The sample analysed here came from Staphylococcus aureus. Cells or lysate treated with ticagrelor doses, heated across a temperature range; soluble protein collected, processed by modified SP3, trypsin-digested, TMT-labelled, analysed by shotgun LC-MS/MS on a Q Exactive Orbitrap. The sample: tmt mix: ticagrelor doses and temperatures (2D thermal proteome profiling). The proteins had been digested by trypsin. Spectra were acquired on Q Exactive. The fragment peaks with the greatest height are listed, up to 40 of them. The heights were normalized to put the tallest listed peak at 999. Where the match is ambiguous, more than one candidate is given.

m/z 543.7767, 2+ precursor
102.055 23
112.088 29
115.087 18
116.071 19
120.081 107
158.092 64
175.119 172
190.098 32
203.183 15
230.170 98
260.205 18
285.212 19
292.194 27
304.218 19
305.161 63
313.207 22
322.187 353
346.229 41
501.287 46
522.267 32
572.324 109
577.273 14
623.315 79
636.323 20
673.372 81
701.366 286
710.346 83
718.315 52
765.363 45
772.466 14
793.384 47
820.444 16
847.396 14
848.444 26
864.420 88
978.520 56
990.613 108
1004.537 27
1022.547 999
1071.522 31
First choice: (+229.16)-M(+15.99)STAEFR (very high, 99%)
Chemical formula: C43[13C]4H76N11[15N]O15S
Theoretical neutral mass: 1085.5378 Da
Error: +0.9 ppm
Bonds covered: 6 of 6
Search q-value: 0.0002
Observed mass: 1085.539 Da
Fragment assignments: y1 at 175.119, y2 at 322.187, y4 at 522.267, y5 at 623.315, y6 at 710.346, b4 at 636.323, b5 at 765.363, y1-NH3 at 158.092, y2-NH3 at 305.161, b3-CH4SO at 501.287, b4-CH4SO at 572.324, b5-CH4SO at 701.366, immonium E at 102.055, immonium R-NH3 at 112.088, immonium F at 120.081, cleaved tag at 230.170